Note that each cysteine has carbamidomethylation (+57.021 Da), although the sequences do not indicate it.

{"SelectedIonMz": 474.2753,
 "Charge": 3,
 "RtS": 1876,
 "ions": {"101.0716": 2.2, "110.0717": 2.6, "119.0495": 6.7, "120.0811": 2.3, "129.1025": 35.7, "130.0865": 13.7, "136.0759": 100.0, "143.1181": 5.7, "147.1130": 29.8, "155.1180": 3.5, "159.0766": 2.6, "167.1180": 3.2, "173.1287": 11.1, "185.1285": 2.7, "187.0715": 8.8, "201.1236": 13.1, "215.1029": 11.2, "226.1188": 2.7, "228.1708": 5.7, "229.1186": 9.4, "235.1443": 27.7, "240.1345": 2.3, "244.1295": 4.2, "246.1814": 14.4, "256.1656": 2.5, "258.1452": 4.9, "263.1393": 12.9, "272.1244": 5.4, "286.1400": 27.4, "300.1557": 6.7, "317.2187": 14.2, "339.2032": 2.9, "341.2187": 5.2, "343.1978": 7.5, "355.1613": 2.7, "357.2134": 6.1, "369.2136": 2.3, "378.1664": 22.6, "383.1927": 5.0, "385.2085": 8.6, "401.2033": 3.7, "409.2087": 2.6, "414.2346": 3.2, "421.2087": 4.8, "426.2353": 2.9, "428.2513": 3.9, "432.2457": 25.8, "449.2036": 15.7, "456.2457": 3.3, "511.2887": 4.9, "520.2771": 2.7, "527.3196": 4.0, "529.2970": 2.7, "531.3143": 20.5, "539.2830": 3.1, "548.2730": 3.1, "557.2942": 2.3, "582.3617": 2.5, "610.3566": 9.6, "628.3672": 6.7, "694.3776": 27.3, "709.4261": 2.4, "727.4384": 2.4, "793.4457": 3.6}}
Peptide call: VKDLATVYVDAVK
Confidence: 99%
Lower-ranked matches: none found
Modifications: none | Elemental formula: C65H109N15O20 | Theoretical neutral mass: 1419.7973 Da | Precursor error: +4.7 ppm | Matched intensity: 84% | Bonds covered: 10 of 12 | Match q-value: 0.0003 | From protein: Apolipoprotein A-I (APOA1, A0A9L0RR06) | Protein positions: 34-46 | Taxon: Equus caballus | Precursor neutral mass: 1419.804 Da | Residues the ladder does not order: V1-K2, L4-A5
Assignments: y(1) 147.1130, y(2) 246.1814, y(3) 317.2187, y(4) 432.2457, y(5) 531.3143, y(6) 694.3776, y(7) 793.4457, b(2) 228.1708, b(3) 343.1978, b(5) 527.3196, b(6) 628.3672, b(7) 727.4384, y(1)-H2O 129.1025, y(1)-NH3 130.0865, y(4)-H2O 414.2346, b(6)-H2O 610.3566, b(7)-H2O 709.4261, int DA-CO 159.0766, int TV-CO 173.1287, int LA 185.1285, int DA 187.0715, int TV 201.1236, int VD 215.1029, int DL 229.1186, int VY-CO 235.1443, int KD 244.1295, int VY 263.1393, int VDA 286.1400, int DLA 300.1557, int KDL 357.2134, int YVD 378.1664, int VDAV 385.2085, int DLAT 401.2033, int KDLA 428.2513, int YVDA 449.2036, imm(Y) 136.0759

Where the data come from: Organism: Equus caballus. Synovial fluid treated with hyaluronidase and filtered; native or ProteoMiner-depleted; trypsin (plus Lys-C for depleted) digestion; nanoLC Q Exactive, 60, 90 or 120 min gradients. Recorded for this sample: material: synovial fluid; extract: native (no depletion). Digested with trypsin. Tandem mass spectra were obtained on Q Exactive.